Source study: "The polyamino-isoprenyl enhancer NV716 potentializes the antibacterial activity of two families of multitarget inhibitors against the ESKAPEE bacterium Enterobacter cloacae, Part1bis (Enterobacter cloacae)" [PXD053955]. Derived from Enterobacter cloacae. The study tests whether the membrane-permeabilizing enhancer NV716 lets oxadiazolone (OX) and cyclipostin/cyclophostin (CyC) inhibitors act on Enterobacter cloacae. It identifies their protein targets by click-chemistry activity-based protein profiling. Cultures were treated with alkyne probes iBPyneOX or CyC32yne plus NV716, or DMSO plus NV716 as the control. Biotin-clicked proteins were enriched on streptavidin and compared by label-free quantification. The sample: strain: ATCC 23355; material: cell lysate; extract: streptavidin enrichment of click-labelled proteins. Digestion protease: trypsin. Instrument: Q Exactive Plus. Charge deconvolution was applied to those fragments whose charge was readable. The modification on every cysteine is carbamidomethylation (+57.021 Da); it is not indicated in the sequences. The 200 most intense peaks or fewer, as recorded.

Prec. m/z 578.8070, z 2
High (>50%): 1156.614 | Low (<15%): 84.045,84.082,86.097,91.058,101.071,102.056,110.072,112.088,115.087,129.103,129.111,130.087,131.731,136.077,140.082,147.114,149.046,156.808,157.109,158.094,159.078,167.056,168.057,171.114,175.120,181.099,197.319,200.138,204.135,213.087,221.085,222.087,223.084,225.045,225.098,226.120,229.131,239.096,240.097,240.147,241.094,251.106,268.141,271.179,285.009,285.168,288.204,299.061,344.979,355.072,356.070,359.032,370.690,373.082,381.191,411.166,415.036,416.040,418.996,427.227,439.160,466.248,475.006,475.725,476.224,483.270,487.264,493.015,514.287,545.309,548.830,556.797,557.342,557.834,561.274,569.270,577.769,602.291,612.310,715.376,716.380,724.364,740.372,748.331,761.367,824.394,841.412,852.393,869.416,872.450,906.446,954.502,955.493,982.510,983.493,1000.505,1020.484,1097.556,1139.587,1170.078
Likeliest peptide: RQPTEQELR 90%
Modified residues: none | Calculated mass: 1155.5996 Da | Error: -0.2 ppm | Matched intensity: 55% | Bonds covered: 7 of 8 | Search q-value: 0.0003 | Order taken from the database: P3-T4
Marked peaks: 84.045 [immonium E-H2O], 86.097 [immonium L/I], 101.071 [immonium Q], 102.056 [immonium E], 112.088 [immonium R-NH3], 157.109 [y1-H2O], 158.094 [y1-NH3], 175.120 [y1], 268.141 [b2-NH3], 271.179 [y2-NH3], 285.168 [b2], 288.204 [y2], 370.690 [b6++], 466.248 [b4-NH3], 483.270 [b4], 545.309 [y4], 612.310 [b5], 740.372 [b6], 852.393 [b7-NH3], 869.416 [b7], 872.450 [y7], 1000.505 [y8], 1156.614 [parent]